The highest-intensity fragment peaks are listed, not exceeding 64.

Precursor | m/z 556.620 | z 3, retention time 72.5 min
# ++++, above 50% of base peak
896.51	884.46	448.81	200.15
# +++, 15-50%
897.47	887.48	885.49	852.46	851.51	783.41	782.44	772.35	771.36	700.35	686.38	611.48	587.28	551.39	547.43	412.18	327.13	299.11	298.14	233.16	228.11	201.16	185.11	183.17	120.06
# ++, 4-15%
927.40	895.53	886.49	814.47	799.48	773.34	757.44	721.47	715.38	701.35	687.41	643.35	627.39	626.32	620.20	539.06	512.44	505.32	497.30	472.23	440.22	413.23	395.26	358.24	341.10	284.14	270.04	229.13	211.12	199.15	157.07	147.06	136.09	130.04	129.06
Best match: EWIQNTLGVN[Deamidated]VEHK, 70% / EWIQN[Deamidated]TLGVNVEHK, 15%
Source protein: Alkyldihydroxyacetonephosphate synthase, peroxisomal (AGPS, O00116)
Location: 130-143
Protein's organism: Homo sapiens
Observed mass: 1666.838 Da
Fragment matches, assuming the first:
mz,ion
147.06,y1
284.14,y2
298.14,b2-18
395.26,y3-18
448.81,y8(2+)
512.44,y4 or b9-18(2+)
627.39,y5
896.51,y8
897.47,y8+i

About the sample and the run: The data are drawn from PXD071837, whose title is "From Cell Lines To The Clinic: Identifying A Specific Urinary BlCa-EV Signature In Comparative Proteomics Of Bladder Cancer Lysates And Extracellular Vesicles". The sample was taken from Homo sapiens. For digestion, trypsin was used. The peptide ions were fragmented by HCD; the mass spectrometer was Orbitrap Eclipse. The fragment scans are low resolution (about ±0.5 m/z).